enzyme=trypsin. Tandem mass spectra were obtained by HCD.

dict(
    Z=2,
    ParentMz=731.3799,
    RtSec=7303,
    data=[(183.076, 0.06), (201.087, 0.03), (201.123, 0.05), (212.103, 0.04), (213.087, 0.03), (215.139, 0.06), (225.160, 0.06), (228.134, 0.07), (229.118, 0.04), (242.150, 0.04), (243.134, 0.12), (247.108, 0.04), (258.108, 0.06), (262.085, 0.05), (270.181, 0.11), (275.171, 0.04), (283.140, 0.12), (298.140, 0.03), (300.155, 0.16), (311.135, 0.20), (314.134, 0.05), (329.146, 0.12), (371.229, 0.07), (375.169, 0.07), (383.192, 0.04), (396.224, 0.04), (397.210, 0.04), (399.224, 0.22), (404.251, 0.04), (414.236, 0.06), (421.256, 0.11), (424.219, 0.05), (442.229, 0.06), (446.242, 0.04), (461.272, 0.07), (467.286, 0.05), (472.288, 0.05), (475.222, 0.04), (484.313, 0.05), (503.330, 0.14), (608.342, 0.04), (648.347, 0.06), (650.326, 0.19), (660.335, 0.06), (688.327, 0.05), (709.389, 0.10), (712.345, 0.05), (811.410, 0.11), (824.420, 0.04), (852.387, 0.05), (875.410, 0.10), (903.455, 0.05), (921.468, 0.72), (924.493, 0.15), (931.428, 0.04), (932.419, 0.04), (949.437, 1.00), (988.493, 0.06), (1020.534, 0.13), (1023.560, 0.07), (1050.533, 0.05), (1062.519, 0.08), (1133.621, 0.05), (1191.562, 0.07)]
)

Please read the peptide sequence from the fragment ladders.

The precursor at m/z 731.3799 with charge 2+ has a neutral mass of 1460.745 Da.

For the y series, read from the C-terminus and start from water plus a proton (19.018):
y 404.251: +385.233 = residues not identified by this step
y 461.272: +57.021 = G
y 608.342: +147.070 = F
y 709.389: +101.047 = T
y 824.420: +115.031 = D
y 921.468: +97.048 = P
y 1020.534: +99.066 = V
y 1133.621: +113.087 = L/I
MH+ exceeds the last y ion by 328.13, corresponding to residues not identified by this step

b ladder (N-terminus first), start = proton (1.007):
b2 201.087: +200.080 = a gap that may be A + E, or C + P (this step gives no order)
b3 258.108: +57.021 = G
b4 329.146: +71.038 = A
b5 442.229: +113.083 = L/I

These steps get as far as [200.080]GALVPDTFG[385.233], leaving the gaps open. Each L may be isoleucine.

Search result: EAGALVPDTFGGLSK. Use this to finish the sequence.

EA weighs 200.080, for the gap of 200.080.
GLSK weighs 385.233, for the gap of 385.233.
Its calculated mass is 1460.751 Da, and the precursor gives 1460.745.

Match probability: 99%
Assignments: [(404.251, "y4+"), (461.272, "y5+"), (608.342, "y6+"), (709.389, "y7+"), (824.420, "y8+"), (921.468, "y9+"), (1020.534, "y10+"), (1133.621, "y11+"), (201.087, "b2+"), (258.108, "b3+"), (329.146, "b4+"), (442.229, "b5+"), (903.455, "y9-H2O+"), (183.076, "b2-H2O+"), (311.135, "b4-H2O+"), (424.219, "b5-H2O+"), (414.236, "a5+"), (228.134, "internal-GGL"), (242.150, "internal-GAL"), (314.134, "internal-PDT")]
Likely interfering peptide: VGIEIPSDGGDFVR (2+), giving b3+ 270.181, b4+ 399.224, y3+ 421.256, y6+ 650.326, y8+ 852.387, y9+ 949.437, y10+ 1062.519, y11+ 1191.562